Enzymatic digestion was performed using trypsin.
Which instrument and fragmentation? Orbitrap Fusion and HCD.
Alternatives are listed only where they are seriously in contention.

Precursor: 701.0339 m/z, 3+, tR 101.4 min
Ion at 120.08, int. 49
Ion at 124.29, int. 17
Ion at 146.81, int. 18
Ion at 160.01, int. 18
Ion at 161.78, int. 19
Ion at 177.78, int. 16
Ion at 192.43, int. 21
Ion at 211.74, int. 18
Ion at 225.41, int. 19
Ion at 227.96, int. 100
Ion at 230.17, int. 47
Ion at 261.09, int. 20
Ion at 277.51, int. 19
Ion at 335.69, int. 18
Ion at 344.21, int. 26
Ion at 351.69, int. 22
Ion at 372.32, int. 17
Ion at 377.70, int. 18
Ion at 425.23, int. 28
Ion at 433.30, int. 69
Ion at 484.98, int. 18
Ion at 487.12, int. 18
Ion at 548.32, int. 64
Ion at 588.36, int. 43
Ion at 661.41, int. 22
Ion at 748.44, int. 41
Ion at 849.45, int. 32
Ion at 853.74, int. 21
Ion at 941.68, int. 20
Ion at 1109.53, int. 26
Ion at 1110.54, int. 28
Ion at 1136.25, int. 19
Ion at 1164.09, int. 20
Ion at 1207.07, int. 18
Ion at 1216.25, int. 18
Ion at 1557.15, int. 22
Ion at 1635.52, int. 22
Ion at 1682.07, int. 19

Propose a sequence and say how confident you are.
1. (tmt)-NPFNFMEMISLDGK(tmt), 99%

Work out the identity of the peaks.
120.08 (F immonium), 230.17 (cleaved tag), 344.21 (b1), 433.30 (y2), 548.32 (y3), 661.41 (y4), 748.44 (y5), 849.45 (b5), 1109.53 (b7), 1110.54 (b7 13C)

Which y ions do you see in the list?
y2, y3, y4 and y5.

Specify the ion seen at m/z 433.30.
The ion observed at m/z 433.30 is y2. It represents the last 2 residues (GK), charge 1+.